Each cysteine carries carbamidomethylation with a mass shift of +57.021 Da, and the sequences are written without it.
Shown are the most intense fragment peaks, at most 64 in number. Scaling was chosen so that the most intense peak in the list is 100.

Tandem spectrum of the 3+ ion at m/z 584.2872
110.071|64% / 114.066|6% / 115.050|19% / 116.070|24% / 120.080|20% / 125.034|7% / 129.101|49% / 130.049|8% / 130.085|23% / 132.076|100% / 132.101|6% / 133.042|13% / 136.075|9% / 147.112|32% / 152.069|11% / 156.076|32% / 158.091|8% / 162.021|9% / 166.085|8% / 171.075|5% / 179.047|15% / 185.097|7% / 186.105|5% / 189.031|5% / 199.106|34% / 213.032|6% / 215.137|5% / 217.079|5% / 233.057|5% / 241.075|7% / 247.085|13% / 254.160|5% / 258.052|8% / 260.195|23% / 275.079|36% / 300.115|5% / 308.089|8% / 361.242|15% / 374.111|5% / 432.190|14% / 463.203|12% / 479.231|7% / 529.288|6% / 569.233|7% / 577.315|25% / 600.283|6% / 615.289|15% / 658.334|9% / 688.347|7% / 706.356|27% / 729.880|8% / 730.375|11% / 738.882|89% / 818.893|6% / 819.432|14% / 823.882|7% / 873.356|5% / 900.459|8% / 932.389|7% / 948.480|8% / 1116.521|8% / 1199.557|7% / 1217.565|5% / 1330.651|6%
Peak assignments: y1 +K (147.112), y2 +L (260.195), y3 +T (361.242), y5 +SE (577.315), y6 +E (706.356), y7 +L (819.432), y8 +E (948.480), y12(2+) (738.882), y13(2+) +C (818.893), b2 +NC (275.079), b7 (932.389), y1-18 (129.101), y1-17 (130.085), y6-18 (688.347), y12-18(2+) (729.880), y12-17(2+) (730.375), b2-17 (258.052), a2 (247.085), immonium F (120.080), immonium C(cam) (133.042)
Top hit: NCPRFQELESETLK (99%)
Chemical formula: C74H119N21O26S | Precursor error: +2.4 ppm | Share of listed intensity explained: 44% | Order not shown by the fragments: P3-Q6, S10-E11

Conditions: The sample material stems from Homo sapiens. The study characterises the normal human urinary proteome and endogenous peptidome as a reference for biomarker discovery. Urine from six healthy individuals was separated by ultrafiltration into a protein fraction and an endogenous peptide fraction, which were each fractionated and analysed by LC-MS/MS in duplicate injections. Sample details: material: urine; clinical group: healthy; extract: endogenous peptide fraction (ultrafiltrate); fraction: fraction 7-9; method: LC-MS/MS, Q Exactive. The spectra were recorded with HCD fragmentation.